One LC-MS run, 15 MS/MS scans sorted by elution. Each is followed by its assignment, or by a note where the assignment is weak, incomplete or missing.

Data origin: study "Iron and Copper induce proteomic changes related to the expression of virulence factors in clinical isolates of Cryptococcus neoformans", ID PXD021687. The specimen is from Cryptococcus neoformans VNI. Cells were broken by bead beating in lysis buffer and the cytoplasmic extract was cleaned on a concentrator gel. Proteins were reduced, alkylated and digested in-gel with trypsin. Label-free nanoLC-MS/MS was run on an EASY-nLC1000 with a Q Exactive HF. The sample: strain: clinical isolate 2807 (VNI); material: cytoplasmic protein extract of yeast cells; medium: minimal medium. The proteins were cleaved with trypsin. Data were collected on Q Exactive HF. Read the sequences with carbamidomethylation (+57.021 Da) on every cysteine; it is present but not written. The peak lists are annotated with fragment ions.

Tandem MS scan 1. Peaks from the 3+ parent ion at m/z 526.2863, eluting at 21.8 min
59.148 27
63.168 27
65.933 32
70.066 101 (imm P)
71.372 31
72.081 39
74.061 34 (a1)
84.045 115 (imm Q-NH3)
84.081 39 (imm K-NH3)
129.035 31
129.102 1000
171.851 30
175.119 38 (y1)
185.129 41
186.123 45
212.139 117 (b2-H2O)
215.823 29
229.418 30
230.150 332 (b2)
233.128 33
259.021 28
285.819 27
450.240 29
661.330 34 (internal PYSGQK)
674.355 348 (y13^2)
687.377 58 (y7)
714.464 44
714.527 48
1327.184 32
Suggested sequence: TKPYSGQKPGTSGLR
Match probability: 0.60
Next best: n/a

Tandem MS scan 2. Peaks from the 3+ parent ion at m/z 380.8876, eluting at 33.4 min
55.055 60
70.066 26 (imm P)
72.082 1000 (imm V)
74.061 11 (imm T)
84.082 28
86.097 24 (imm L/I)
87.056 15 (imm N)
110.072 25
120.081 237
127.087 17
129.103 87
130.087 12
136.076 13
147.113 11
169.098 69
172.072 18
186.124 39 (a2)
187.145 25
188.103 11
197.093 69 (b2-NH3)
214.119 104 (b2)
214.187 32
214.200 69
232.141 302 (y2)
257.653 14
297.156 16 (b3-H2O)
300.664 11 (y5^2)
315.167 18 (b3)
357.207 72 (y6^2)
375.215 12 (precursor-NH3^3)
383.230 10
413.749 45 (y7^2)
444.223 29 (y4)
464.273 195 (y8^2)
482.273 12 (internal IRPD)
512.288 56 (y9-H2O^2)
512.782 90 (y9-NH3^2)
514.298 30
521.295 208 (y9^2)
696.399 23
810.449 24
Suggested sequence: VNTLIRPDGR
Match probability: 0.99
Next best: n/a
Calculated monoisotopic mass: 1139.6411 Da
Intensity explained: 74%

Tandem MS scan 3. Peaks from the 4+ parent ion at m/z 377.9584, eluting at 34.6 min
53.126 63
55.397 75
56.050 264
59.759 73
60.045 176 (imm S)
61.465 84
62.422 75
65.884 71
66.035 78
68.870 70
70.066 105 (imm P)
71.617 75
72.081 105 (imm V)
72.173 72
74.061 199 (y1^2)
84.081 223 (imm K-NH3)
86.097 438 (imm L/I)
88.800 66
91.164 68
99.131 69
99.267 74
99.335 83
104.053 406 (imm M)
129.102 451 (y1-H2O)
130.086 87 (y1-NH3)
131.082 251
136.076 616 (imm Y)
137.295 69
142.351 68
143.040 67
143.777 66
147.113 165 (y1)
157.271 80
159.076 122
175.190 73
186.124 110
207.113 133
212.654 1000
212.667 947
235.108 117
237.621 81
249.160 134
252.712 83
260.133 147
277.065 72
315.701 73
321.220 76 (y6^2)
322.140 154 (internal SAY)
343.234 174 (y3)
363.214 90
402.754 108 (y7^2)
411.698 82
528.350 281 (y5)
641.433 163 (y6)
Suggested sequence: MKDTASAYLGKPVK
Match probability: 0.90
Next best: n/a
Calculated monoisotopic mass: 1507.8069 Da
Intensity explained: 43%

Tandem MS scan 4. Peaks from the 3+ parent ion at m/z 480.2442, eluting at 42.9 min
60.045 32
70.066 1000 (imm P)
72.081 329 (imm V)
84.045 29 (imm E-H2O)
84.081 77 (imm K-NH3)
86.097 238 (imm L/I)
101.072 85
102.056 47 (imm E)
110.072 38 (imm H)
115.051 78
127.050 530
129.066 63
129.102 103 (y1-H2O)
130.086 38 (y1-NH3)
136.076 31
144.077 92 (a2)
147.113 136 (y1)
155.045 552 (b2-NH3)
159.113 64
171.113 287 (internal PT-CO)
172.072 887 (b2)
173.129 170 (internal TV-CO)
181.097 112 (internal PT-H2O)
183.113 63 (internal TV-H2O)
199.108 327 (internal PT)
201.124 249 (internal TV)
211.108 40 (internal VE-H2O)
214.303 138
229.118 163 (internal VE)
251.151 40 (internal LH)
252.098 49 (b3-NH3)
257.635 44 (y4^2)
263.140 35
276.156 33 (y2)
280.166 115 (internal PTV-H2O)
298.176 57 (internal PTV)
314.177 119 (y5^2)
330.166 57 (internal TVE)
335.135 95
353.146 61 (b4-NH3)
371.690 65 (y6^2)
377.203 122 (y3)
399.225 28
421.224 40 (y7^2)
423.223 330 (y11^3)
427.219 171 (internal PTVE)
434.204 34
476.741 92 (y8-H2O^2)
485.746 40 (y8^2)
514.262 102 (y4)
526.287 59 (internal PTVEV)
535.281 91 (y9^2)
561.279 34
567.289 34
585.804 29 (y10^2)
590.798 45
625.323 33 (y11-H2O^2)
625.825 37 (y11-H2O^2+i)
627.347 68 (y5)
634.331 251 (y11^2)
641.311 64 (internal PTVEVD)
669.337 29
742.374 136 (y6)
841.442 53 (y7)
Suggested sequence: GNPTVEVDLHTEK
Match probability: 0.99
Next best: n/a
Calculated monoisotopic mass: 1437.7100 Da
Intensity explained: 84%

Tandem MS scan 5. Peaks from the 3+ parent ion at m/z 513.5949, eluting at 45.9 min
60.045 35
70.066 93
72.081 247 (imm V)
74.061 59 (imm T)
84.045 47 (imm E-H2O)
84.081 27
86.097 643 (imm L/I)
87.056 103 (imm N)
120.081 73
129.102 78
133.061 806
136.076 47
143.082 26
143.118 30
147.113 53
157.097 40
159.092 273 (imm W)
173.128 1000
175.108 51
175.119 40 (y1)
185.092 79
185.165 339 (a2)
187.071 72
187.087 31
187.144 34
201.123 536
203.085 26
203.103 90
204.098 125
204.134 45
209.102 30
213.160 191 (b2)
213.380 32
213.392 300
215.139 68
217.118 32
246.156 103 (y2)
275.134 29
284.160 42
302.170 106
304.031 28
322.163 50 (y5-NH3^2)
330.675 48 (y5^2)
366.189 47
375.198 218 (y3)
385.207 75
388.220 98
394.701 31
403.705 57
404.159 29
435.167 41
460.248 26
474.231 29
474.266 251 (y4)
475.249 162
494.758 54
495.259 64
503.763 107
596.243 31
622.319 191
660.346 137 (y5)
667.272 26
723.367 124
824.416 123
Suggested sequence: IVAHTNGDAWVEAR
Match probability: 0.99
Next best: n/a
Calculated monoisotopic mass: 1537.7637 Da
Intensity explained: 34%

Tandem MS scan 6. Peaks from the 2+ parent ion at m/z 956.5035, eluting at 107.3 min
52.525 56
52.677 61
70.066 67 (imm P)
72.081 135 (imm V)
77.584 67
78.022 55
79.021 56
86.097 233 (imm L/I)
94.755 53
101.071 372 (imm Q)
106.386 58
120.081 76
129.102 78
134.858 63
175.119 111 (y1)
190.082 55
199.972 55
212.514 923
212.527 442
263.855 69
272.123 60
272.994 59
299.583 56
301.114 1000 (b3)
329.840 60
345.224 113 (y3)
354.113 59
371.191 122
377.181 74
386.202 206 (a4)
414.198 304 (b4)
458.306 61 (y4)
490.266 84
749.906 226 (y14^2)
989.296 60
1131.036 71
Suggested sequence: GDQIPGLQVNGM[+15.9949]DILAVR
Match probability: 0.90
Next best: n/a
Calculated monoisotopic mass: 1910.9884 Da
Intensity explained: 50%

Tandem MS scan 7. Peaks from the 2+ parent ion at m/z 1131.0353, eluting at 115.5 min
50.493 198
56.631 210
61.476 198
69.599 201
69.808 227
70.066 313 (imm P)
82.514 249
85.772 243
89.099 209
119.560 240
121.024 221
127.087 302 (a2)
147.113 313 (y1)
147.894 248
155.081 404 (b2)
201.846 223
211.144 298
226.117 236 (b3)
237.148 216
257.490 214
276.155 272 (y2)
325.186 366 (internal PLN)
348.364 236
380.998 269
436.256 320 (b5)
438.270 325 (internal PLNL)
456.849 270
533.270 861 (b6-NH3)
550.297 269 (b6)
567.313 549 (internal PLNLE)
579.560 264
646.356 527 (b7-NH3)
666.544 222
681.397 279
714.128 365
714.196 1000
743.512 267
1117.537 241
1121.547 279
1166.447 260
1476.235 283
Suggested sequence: GPAPLNLEIPEYAFNDDEEK
Match probability: 0.90
Next best: n/a
Calculated monoisotopic mass: 2260.0536 Da
Intensity explained: 40%

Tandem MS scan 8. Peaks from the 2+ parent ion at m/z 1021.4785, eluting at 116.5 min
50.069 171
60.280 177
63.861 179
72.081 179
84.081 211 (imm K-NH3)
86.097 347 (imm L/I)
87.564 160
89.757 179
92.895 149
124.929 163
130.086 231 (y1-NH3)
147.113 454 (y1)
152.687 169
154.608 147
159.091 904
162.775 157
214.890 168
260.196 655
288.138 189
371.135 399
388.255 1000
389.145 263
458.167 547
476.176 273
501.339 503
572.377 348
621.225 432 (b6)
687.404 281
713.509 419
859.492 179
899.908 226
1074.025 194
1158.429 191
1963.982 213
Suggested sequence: M[+15.9949]AGESESNLRKAFEEAEK
Match probability: 0.60
Next best: n/a

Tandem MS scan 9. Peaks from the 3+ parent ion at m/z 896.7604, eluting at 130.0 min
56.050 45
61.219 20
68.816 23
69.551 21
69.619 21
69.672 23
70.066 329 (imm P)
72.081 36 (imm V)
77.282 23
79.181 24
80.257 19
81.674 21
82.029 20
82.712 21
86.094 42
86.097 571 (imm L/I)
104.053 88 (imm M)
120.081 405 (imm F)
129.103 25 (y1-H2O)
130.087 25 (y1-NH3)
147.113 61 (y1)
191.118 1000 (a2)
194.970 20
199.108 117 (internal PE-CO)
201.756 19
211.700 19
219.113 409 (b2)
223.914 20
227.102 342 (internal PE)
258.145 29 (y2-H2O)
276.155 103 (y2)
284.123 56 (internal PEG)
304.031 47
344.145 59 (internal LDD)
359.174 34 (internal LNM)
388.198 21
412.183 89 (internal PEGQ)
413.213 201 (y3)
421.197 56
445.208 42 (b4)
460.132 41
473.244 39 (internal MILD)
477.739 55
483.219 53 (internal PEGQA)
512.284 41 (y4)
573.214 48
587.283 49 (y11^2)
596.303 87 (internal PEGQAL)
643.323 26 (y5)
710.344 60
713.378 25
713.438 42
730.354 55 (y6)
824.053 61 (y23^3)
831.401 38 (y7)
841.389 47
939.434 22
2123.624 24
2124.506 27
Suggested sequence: AFPEGQALNMILDDGGDLTSMVHEK
Match probability: 0.90
Next best: n/a
Calculated monoisotopic mass: 2687.2571 Da
Intensity explained: 83%

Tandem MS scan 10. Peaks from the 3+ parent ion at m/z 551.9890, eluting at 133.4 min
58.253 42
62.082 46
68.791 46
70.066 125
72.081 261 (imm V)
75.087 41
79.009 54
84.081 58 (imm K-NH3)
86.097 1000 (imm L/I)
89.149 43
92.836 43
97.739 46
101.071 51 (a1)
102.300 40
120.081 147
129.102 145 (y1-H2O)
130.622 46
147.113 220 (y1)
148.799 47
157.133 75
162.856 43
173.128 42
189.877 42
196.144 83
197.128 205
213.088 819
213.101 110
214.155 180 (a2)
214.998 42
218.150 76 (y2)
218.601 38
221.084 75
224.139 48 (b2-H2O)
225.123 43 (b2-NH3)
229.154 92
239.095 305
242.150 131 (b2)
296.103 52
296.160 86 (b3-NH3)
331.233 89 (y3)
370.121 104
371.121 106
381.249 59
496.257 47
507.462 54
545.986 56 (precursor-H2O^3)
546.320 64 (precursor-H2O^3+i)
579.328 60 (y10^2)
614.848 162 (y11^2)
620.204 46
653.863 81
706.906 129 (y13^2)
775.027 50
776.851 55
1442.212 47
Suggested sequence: QLALALRDEVVDLAK
Match probability: 0.90
Next best: n/a
Calculated monoisotopic mass: 1652.9461 Da
Intensity explained: 45%

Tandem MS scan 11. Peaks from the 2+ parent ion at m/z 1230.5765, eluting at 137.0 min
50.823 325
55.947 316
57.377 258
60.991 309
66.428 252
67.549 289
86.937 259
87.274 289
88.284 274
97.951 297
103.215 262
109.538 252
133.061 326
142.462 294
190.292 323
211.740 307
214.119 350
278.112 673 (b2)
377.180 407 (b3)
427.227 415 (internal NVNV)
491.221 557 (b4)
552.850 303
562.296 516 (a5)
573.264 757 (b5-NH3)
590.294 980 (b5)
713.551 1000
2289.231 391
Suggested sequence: YNVNVPFILMNSFNTDEDTAR
Match probability: 0.60
Next best: n/a

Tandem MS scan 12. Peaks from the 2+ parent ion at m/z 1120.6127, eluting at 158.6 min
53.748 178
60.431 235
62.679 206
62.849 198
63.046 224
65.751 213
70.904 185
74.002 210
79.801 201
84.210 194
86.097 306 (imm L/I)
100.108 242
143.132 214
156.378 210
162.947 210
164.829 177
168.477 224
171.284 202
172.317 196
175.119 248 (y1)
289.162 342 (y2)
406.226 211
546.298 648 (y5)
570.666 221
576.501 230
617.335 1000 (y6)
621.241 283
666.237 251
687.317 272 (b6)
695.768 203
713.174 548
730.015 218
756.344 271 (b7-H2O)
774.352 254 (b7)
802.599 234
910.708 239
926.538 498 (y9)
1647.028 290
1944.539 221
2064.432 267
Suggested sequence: SELDELSSLLQVPLVAGTVNR
Match probability: 0.90
Next best: n/a
Calculated monoisotopic mass: 2239.2060 Da
Intensity explained: 35%

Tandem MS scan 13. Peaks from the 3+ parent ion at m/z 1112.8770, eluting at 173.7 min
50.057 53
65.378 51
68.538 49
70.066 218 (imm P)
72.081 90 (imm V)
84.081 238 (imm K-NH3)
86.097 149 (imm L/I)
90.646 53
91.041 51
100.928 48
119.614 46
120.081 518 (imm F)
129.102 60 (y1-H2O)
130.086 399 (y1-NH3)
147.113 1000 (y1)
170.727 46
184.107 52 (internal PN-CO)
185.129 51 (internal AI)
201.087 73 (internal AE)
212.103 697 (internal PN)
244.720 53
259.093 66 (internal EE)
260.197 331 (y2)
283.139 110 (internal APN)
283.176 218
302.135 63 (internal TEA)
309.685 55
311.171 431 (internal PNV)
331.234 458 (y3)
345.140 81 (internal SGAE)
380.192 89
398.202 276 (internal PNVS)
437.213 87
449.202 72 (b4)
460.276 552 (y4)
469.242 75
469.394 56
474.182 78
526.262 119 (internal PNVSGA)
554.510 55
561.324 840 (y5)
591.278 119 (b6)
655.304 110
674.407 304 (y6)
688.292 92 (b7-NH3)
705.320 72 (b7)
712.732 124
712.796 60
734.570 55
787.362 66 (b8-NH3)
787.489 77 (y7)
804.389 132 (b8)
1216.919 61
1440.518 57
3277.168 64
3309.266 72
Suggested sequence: YGIDAANVGDEGGFAPNVSGAEESLELLTEAIK
Match probability: 0.90
Next best: n/a
Calculated monoisotopic mass: 3335.6045 Da
Intensity explained: 82%

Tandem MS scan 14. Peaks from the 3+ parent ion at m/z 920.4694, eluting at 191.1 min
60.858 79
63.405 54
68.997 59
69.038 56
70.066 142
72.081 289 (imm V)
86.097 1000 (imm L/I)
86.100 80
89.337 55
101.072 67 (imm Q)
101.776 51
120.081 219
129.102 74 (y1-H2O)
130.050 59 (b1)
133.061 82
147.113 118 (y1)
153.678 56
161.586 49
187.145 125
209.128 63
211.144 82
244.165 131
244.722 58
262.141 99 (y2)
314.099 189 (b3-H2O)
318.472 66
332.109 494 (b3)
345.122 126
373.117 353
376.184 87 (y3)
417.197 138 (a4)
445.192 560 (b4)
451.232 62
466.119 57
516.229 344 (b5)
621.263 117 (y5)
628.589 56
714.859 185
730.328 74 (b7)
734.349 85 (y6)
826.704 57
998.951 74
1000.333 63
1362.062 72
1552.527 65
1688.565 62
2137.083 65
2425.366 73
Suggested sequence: [+42.0106]-SSDLADVGLIGLAVM[+15.9949]GQNLILNMNDK
Match probability: 0.90
Next best: n/a
Calculated monoisotopic mass: 2758.3881 Da
Intensity explained: 57%

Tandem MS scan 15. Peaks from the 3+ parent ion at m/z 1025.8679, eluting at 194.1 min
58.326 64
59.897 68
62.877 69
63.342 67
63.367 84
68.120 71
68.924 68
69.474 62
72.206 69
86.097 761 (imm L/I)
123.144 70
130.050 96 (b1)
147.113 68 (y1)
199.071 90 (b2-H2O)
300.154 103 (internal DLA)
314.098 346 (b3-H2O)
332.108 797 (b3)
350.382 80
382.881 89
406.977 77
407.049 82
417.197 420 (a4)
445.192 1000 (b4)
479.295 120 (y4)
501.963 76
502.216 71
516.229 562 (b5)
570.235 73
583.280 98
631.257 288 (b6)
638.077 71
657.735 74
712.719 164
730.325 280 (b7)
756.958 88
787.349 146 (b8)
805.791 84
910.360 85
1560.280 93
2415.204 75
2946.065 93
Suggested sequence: [+42.0106]-SSDLADVGLIGLAVMGQNLILNMNDKGFK
Match probability: 0.90
Next best: n/a
Calculated monoisotopic mass: 3074.5780 Da
Intensity explained: 70%